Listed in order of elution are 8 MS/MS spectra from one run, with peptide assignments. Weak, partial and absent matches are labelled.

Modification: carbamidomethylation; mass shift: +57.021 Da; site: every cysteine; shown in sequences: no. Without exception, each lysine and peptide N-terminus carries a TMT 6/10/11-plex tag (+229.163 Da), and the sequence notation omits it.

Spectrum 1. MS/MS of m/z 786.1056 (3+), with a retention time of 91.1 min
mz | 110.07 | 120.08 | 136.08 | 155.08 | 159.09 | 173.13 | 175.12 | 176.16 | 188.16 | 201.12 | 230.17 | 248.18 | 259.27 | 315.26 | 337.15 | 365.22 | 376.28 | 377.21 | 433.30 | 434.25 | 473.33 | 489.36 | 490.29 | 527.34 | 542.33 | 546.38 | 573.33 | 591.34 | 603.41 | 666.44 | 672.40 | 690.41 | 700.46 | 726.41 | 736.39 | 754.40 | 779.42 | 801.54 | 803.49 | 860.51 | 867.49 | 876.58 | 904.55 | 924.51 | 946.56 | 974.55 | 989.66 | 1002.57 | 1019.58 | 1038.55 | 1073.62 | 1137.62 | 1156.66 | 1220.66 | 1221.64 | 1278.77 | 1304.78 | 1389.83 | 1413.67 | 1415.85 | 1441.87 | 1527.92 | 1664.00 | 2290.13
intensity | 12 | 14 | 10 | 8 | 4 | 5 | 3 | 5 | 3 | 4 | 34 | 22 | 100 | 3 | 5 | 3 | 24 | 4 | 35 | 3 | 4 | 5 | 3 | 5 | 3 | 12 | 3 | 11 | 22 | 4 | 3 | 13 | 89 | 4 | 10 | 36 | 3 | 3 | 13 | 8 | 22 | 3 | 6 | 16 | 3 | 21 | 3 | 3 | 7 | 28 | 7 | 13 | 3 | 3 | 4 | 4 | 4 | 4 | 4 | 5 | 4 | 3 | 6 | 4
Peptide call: M[Oxidation]LTYIGNVTVN[Deamidated]GFPGIGK
Match confidence: near certain, 99%
Calculated monoisotopic mass: 2355.2914 Da | Precursor error: +1.5 ppm | From protein: Pyruvate carboxylase (pyc, Q9KWU4)
Annotated peaks: 120.08 [imm. F] | 136.08 [imm. Y] | 155.08 [int PG] | 173.13 [int VT-CO] | 201.12 [int VT] | 230.17 [intact tag] | 376.28 [y1] | 377.21 [b1] | 433.30 [y2] | 490.29 [b2] | 527.34 [b3-CH4SO] | 546.38 [y3] | 573.33 [b3-H2O] | 591.34 [b3] | 603.41 [y4] | 690.41 [b4-CH4SO] | 700.46 [y5] | 726.41 [a4] | 736.39 [b4-H2O] | 754.40 [b4] | 803.49 [b5-CH4SO] | 860.51 [b6-CH4SO] | 867.49 [b5] | 904.55 [y7] | 924.51 [b6] | 974.55 [b7-CH4SO] | 1019.58 [y8] | 1038.55 [b7] | 1073.62 [b8-CH4SO] | 1137.62 [b8] | 1220.66 [b9-H2O] | 1221.64 [b9-NH3]

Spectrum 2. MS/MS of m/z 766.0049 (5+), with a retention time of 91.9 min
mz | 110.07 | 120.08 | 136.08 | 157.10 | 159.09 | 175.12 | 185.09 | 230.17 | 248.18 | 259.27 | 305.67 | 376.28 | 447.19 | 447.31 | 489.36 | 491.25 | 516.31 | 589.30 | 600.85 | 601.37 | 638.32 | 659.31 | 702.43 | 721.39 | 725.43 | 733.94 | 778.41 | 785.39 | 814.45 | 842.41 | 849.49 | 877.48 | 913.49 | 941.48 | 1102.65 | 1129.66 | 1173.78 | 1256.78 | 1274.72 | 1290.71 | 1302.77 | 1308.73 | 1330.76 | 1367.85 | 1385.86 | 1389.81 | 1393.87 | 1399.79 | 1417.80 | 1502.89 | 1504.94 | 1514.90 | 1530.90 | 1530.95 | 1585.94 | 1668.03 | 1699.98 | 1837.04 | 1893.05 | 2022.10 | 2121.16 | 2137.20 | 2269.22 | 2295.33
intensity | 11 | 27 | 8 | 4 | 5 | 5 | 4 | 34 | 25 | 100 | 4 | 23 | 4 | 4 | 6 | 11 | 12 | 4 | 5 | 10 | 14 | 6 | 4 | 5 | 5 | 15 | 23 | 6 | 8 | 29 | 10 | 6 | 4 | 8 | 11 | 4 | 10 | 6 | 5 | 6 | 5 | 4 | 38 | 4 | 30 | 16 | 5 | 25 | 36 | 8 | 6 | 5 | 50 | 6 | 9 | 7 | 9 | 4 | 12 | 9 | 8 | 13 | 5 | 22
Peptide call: M[Oxidation]NFFGVPSFDGIFVEGHNAEPDKAQQIK
Match confidence: near certain, 99%
Calculated monoisotopic mass: 3824.9805 Da | Precursor error: +2.0 ppm | From protein: FMN-dependent NADH:quinone oxidoreductase 2 (azoR2, O32224)
Annotated peaks: 110.07 [imm. H] | 120.08 [imm. F] | 230.17 [intact tag] | 376.28 [y1] | 447.19 [int PSFD] | 489.36 [y2] | 491.25 [b2] | 638.32 [b3] | 721.39 [b4-CH4SO] | 778.41 [b5-CH4SO] | 785.39 [b4] | 842.41 [b5] | 877.48 [b6-CH4SO] | 941.48 [b6] | 1173.78 [y6] | 1367.85 [y8-H2O] | 1385.86 [y8] | 1514.90 [y9] | 1585.94 [y10] | 1699.98 [y11] | 1837.04 [y12]

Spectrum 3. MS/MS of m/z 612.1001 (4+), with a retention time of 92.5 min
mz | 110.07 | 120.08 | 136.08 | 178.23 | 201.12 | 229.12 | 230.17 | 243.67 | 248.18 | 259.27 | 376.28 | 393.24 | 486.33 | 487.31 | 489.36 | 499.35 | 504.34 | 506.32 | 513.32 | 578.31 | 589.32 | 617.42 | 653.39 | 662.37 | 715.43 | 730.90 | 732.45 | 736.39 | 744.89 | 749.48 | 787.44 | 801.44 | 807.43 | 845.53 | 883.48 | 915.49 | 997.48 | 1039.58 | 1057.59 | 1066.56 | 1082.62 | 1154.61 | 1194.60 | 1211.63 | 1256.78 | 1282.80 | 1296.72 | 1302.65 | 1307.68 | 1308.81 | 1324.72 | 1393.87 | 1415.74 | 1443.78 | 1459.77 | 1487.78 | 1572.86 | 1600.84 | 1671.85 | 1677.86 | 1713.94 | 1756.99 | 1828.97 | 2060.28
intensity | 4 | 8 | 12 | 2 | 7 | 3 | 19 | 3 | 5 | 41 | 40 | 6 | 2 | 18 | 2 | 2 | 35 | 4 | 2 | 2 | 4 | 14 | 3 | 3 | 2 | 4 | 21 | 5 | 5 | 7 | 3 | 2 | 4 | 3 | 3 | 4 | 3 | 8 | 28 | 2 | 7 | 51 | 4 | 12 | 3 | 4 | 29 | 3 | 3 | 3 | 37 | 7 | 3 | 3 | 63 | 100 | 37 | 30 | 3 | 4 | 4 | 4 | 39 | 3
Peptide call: YIFTERN[Deamidated]GIYIIDLQK
Match confidence: near certain, 98%
Calculated monoisotopic mass: 2444.3721 Da | Precursor error: -0.3 ppm | From protein: Small ribosomal subunit protein uS2 (rpsB, P21464)
Annotated peaks: 120.08 [imm. F] | 136.08 [imm. Y] | 201.12 [int ID-CO] | 229.12 [int ID] | 230.17 [intact tag] | 376.28 [y1] | 393.24 [b1] | 486.33 [y2-H2O] | 487.31 [y2-NH3] | 504.34 [y2] | 506.32 [b2] | 617.42 [y3] | 653.39 [b3] | 715.43 [y4-NH3] | 732.45 [y4] | 845.53 [y5] | 883.48 [b5] | 1039.58 [b6] | 1154.61 [b7] | 1194.60 [b8-NH3] | 1211.63 [b8] | 1296.72 [a9] | 1307.68 [b9-NH3] | 1324.72 [b9] | 1459.77 [a10] | 1487.78 [b10] | 1713.94 [b12] | 1828.97 [b13]

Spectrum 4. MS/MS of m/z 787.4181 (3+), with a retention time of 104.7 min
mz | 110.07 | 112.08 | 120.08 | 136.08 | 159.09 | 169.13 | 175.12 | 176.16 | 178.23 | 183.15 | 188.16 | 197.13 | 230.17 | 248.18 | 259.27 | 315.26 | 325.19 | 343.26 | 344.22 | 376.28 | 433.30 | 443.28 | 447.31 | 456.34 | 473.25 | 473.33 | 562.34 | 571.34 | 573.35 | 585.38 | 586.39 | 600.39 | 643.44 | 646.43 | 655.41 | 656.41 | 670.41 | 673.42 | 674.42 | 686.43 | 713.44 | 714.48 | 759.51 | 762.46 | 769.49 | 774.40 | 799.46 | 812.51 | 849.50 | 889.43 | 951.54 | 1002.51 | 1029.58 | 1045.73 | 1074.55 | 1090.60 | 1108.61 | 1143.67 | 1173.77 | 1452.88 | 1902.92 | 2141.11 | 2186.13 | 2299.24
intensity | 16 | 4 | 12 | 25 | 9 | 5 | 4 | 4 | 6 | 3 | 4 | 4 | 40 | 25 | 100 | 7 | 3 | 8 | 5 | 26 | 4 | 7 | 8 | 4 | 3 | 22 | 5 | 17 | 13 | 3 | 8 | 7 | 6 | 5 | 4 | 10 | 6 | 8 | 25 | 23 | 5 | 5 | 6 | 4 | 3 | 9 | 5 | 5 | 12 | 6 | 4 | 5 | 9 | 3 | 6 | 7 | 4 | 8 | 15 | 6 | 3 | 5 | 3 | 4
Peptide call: ETILYTGTIALN[Deamidated]GM[Oxidation]LSMGAR with an M+2 precursor
Match confidence: toss-up, 40%
Runners-up: ETILYTGTIALNGM[Oxidation]LSMGAR with an M+3 precursor (long shot, 15%); ETILYTGTIALNGMLSM[Oxidation]GAR with an M+3 precursor (long shot, 10%); anything else (long shot, 35%)
Annotated peaks, taking the likeliest candidate: 136.08 [imm. Y] | 175.12 [y1] | 230.17 [intact tag] | 573.35 [b3] | 686.43 [b4] | 774.40 [y8-CH4SO] | 849.50 [b5] | 889.43 [y9-CH4SO] | 1002.51 [y10-CH4SO] | 1090.60 [b8-H2O] | 1108.61 [b8]

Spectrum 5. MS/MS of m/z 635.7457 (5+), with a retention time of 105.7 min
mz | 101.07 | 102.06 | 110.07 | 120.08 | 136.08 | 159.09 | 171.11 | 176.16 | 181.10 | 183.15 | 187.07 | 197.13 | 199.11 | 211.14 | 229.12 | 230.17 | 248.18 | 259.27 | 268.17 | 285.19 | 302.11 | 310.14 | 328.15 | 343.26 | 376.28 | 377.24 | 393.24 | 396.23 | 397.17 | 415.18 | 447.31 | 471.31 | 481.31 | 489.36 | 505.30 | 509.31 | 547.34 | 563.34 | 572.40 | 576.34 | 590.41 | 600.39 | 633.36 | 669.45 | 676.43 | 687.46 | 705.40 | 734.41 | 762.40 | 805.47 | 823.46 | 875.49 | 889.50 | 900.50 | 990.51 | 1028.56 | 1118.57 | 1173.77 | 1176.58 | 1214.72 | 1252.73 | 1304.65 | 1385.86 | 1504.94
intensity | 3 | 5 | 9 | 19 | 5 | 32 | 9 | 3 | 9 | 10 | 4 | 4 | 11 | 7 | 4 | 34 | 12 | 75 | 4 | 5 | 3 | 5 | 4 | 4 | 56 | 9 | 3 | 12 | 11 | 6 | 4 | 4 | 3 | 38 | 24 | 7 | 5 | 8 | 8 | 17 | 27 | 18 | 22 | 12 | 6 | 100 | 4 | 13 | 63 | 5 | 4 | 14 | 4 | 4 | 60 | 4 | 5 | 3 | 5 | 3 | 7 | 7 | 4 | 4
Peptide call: FQAGELDWAGM[Oxidation]PLGQLPTESLPTLK with an M+1 precursor
Match confidence: very likely, 95%
Calculated monoisotopic mass: 3172.6884 Da | From protein: Oligopeptide-binding protein OppA (oppA, P24141)
Annotated peaks: 101.07 [imm. Q] | 102.06 [imm. E] | 120.08 [imm. F] | 159.09 [imm. W] | 171.11 [int LG] | 181.10 [int PT-H2O] | 183.15 [int PL-CO] | 187.07 [int GE] | 199.11 [int PT] | 211.14 [int PL] | 229.12 [int LD] | 230.17 [intact tag] | 268.17 [int PLG] | 302.11 [int DW] | 310.14 [int PTE-H2O] | 328.15 [int PTE] | 376.28 [y1] | 377.24 [b1] | 396.23 [int PLGQ] | 415.18 [int GELD] | 489.36 [y2] | 505.30 [b2] | 509.31 [int PLGQL] | 572.40 [y3-H2O] | 576.34 [b3] | 590.41 [y3] | 633.36 [b4] | 669.45 [y4-H2O] | 687.46 [y4] | 734.41 [a5] | 762.40 [b5] | 875.49 [b6] | 990.51 [b7] | 1176.58 [b8] | 1214.72 [y9] | 1304.65 [b10]

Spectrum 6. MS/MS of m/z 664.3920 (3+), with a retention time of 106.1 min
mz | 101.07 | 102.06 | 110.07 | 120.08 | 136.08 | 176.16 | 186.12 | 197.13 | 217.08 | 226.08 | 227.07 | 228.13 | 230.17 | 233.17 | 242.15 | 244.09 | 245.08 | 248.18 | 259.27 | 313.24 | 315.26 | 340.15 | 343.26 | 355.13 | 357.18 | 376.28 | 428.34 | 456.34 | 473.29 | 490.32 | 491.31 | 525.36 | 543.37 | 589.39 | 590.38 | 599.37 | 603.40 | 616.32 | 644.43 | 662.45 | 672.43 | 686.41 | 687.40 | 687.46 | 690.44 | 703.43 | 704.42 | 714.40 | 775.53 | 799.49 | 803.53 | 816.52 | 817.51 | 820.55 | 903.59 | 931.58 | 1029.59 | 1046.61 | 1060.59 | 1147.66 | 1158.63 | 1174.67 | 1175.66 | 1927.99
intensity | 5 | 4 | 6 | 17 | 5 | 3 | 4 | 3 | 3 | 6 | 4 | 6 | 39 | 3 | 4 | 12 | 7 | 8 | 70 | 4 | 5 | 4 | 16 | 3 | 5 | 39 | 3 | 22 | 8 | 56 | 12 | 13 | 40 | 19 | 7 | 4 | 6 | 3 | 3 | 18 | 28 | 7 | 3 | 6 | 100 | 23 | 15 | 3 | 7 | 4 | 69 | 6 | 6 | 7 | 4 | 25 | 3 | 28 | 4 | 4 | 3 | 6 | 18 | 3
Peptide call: LISFLQN[Deamidated]ELNVNK
Match confidence: near certain, 99%
Calculated monoisotopic mass: 1990.1505 Da | Precursor error: +1.9 ppm | From protein: Isocitrate dehydrogenase [NADP] (icd, P39126)
Annotated peaks: 101.07 [imm. Q] | 102.06 [imm. E] | 120.08 [imm. F] | 217.08 [int N[Deamidated]E-CO] | 227.07 [int N[Deamidated]E-H2O] | 228.13 [int LN] | 230.17 [intact tag] | 242.15 [int LQ] | 244.09 [int QN[Deamidated]] | 245.08 [int N[Deamidated]E] | 315.26 [a1] | 343.26 [b1] | 357.18 [int LQN[Deamidated]] | 376.28 [y1] | 428.34 [a2] | 456.34 [b2] | 473.29 [y2-NH3] | 490.32 [y2] | 525.36 [b3-H2O] | 543.37 [b3] | 589.39 [y3] | 662.45 [a4] | 672.43 [b4-H2O] | 686.41 [y4-NH3] | 690.44 [b4] | 703.43 [y4] | 775.53 [a5] | 799.49 [y5-NH3] | 803.53 [b5] | 816.52 [y5] | 903.59 [a6] | 931.58 [b6] | 1029.59 [b7-NH3] | 1046.61 [b7] | 1060.59 [y7] | 1147.66 [a8] | 1158.63 [b8-NH3] | 1175.66 [b8]

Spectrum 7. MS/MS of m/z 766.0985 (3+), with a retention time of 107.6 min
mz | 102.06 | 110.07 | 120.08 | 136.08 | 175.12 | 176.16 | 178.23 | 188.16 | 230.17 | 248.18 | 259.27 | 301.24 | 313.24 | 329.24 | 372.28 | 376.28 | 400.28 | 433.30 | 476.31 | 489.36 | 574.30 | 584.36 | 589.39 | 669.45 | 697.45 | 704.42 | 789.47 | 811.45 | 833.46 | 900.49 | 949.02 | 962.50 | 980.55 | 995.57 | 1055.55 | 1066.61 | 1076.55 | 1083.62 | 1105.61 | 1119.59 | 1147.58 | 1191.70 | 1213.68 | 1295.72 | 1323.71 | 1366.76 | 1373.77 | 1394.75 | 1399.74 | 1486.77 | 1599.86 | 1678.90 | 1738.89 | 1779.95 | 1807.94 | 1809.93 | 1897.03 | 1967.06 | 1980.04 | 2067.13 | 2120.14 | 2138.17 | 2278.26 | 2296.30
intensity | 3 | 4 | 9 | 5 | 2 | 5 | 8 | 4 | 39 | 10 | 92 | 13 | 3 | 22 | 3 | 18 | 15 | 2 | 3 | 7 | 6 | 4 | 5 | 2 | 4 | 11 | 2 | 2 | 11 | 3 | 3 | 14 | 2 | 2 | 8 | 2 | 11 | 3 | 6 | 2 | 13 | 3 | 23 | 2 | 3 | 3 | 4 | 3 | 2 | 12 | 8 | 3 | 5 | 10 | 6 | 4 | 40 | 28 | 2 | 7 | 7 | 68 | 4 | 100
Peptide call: VAPSILSADFAALGNEIK + a sodium ion in place of a proton (+21.982 Da) (site open)
Match confidence: very likely, 90%
From protein: Ribulose-phosphate 3-epimerase (rpe, O34557)
Annotated peaks: 102.06 [imm. E] | 120.08 [imm. F] | 230.17 [intact tag] | 301.24 [a1] | 329.24 [b1] | 372.28 [a2] | 376.28 [y1] | 400.28 [b2] | 489.36 [y2] | 584.36 [b4] | 669.45 [a5] | 697.45 [b5] | 789.47 [y5] | 900.49 [y15++] | 949.02 [y16++] | 1105.61 [b9] | 1191.70 [y9] | 1295.72 [a11] | 1323.71 [b11] | 1366.76 [a12] | 1394.75 [b12] | 1399.74 [y11] | 1486.77 [y12] | 1599.86 [y13] | 1678.90 [b15] | 1779.95 [a16] | 1807.94 [b16] | 1897.03 [y16] | 2296.30 [precursor]

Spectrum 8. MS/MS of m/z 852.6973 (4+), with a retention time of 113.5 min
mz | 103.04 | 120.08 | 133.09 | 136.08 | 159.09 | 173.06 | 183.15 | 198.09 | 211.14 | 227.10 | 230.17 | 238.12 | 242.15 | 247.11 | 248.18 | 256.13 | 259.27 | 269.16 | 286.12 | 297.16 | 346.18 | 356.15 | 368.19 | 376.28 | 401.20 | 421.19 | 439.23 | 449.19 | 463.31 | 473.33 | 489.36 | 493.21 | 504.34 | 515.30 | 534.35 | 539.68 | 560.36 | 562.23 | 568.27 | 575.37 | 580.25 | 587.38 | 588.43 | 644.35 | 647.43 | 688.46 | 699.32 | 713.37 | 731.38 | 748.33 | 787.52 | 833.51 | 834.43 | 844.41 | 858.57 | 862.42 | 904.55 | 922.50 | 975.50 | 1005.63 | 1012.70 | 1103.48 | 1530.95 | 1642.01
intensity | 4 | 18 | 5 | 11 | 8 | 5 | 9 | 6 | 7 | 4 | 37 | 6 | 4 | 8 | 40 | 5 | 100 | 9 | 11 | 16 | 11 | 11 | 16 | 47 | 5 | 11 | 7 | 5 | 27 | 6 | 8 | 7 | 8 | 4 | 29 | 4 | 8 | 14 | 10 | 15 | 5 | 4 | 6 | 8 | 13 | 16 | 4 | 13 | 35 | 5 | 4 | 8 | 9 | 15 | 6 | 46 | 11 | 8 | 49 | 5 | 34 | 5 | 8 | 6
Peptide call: ADVESMIPMGYIGEPEEIAAVAAWLASK with an M+1 precursor
Match confidence: very likely, 90%
Calculated monoisotopic mass: 3405.7606 Da | From protein: Glucose 1-dehydrogenase (gdh, P12310)
Annotated peaks: 136.08 [imm. Y] | 159.09 [imm. W] | 230.17 [intact tag] | 242.15 [int AAV] | 286.12 [int PMG] | 356.15 [int EPE] | 376.28 [y1] | 449.19 [int PMGY] | 463.31 [y2] | 515.30 [b3] | 534.35 [y3] | 644.35 [b4] | 647.43 [y4] | 713.37 [b5-H2O] | 731.38 [b5] | 833.51 [y5] | 834.43 [a6] | 844.41 [b6-H2O] | 862.42 [b6] | 904.55 [y6] | 975.50 [b7]

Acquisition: The sample is from Bacillus subtilis PY79. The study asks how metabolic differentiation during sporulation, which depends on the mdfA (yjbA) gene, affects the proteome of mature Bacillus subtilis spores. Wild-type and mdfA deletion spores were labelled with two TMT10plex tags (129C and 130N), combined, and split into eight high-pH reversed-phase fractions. Experimental condition: strain: PY79; material: mature spores; extract: high pH reversed-phase peptide fraction; fraction: 6. Digestion enzyme: trypsin. Recorded on Orbitrap Fusion.